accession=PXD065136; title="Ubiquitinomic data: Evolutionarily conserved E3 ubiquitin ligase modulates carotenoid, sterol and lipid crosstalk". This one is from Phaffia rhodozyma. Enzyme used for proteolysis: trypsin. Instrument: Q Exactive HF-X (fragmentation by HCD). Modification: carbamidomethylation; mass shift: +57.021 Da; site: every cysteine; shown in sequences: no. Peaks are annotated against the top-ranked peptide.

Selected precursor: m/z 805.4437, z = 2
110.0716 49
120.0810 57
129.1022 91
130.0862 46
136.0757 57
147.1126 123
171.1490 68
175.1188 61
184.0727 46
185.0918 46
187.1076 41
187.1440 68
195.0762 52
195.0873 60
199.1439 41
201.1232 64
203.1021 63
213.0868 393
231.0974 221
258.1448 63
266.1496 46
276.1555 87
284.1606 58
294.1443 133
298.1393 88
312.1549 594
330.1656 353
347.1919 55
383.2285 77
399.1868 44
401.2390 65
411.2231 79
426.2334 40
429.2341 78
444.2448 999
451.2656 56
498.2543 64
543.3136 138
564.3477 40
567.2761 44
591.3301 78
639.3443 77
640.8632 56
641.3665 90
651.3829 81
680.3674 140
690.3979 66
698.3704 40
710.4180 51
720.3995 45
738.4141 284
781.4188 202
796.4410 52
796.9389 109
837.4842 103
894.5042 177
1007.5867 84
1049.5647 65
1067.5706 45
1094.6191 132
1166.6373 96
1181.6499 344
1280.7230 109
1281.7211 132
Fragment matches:
110.0716  Imm-H
129.1022  y1-H2O
130.0862  y1-NH3
147.1126  y1
171.1490  VV-CO internal
187.1076  VS internal
199.1439  VV internal
201.1232  TV internal
203.1021  a2
213.0868  b2-H2O
231.0974  b2
258.1448  y2-H2O
276.1555  y2
298.1393  PAE internal
312.1549  b3-H2O
330.1656  b3
347.1919  y3
401.2390  a4
411.2231  b4-H2O
426.2334  y4-H2O
429.2341  b4
444.2448  y4
451.2656  LTHV internal
498.2543  b5-H2O
543.3136  y5
591.3301  y11^2
640.8632  y12^2
680.3674  y6
690.3979  y13^2
698.3704  b7-H2O
781.4188  y7
796.4410  precursor-H2O^2
894.5042  y8
1007.5867  y9
1049.5647  b10-H2O
1067.5706  b10
1094.6191  y10
1166.6373  b11
1181.6499  y11
1280.7230  y12
1281.7211  y12 13C
Best match: ETVVSSLLTHVPAEK
Confidence: near certain
Other candidates: nothing close
Modifications: none | Chemical formula: C71H120N18O24 | Monoisotopic mass: 1608.8723 Da | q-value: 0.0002 | Precursor neutral mass: 1608.873 Da